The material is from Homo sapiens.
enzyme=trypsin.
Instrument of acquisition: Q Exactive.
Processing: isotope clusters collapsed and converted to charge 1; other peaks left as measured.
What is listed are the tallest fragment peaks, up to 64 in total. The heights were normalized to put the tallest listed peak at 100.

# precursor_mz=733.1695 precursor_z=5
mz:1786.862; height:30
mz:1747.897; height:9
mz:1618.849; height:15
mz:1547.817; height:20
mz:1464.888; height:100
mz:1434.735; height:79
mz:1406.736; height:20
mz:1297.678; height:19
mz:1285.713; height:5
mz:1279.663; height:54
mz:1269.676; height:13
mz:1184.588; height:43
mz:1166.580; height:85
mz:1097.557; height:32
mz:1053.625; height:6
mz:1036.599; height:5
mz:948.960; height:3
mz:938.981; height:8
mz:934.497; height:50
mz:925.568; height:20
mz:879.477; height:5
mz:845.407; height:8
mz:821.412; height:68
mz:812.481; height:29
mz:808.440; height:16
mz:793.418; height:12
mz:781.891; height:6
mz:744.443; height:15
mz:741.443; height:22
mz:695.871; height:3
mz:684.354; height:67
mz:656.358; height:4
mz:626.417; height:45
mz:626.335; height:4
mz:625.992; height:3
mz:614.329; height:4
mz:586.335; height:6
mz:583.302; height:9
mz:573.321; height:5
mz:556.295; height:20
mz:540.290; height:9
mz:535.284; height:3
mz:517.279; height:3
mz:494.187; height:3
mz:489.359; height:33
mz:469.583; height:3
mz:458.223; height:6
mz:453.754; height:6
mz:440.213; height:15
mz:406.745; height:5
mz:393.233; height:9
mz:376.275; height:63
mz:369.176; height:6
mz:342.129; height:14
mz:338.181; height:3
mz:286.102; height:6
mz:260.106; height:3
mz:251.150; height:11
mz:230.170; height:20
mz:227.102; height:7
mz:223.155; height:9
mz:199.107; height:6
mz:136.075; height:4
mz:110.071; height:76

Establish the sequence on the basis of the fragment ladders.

A neutral mass of 3660.811 Da follows from the precursor at m/z 733.1695 with charge 5+.

Series: y; read from: C-terminus; start: water plus a proton (19.018):
y1 376.275: +357.257 = K(+229.16)
y2 489.359: +113.084 = L/I
y3 626.417: +137.058 = H
y4 741.443: +115.026 = D
y5 812.481: +71.038 = A
y6 925.568: +113.087 = L/I
y7 1053.625: +128.057 = Q
y9 1285.713: +232.088 = a gap (could be M + T, in either order)
y 1786.862: +501.149 = a stretch of undetermined residues
What is left from the last y ion to MH+: 1874.96 = a stretch of undetermined residues

b ions in order from the N-terminus, measured from a proton (1.007):
b1 393.233: +392.226 = Y with the terminal +229.16
b2 556.295: +163.062 = Y
b3 684.354: +128.059 = Q
b4 821.412: +137.058 = H
b5 934.497: +113.085 = L/I
b6 1097.557: +163.060 = Y
b7 1184.588: +87.031 = S
b8 1297.678: +113.090 = L/I
b9 1434.735: +137.057 = H
b10 1547.817: +113.082 = L/I
b11 1618.849: +71.032 = A
b12 1747.897: +129.048 = E

Between the cleavages of b 1747.897 and y 1786.862, by the precursor mass: 128.07 = Q

That gives [+229.1629]-YYQHLYSLHLAEQ[501.149 Da][232.088 Da]QLADHLK[+229.1629]; these steps do not settle the rest. Each L may be isoleucine.

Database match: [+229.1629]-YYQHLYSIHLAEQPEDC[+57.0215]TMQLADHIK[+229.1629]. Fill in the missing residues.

Gap 501.149 -> PEDC[+57.0215] (501.153)
Gap 232.088 -> TM (232.088)
Total: 3660.811 Da calculated, 3660.811 Da from the precursor.

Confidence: firm
Peak labels:
- 110.071: Imm-H
- 136.075: Imm-Y
- 199.107: int. PE-CO
- 223.155: int. HL-CO
- 227.102: int. PE
- 230.170: whole tag
- 251.150: int. HL
- 260.106: int. MQ
- 338.181: int. SIH
- 342.129: int. PED
- 376.275: y1
- 393.233: b1
- 406.745: y5++
- 489.359: y2
- 540.290: b11+++
- 556.295: b2
- 583.302: b12+++
- 625.992: b13+++
- 626.417: y3
- 656.358: a3
- 684.354: b3
- 741.443: y4
- 793.418: a4
- 812.481: y5
- 821.412: b4
- 845.407: y12++
- 925.568: y6
- 934.497: b5
- 948.960: y14-H2O++
- 1036.599: y7-NH3
- 1053.625: y7
- 1097.557: b6
- 1166.580: b7-H2O
- 1184.588: b7
- 1269.676: a8
- 1279.663: b8-H2O
- 1285.713: y9
- 1297.678: b8
- 1406.736: a9
- 1434.735: b9
- 1547.817: b10
- 1618.849: b11
- 1747.897: b12
- 1786.862: y13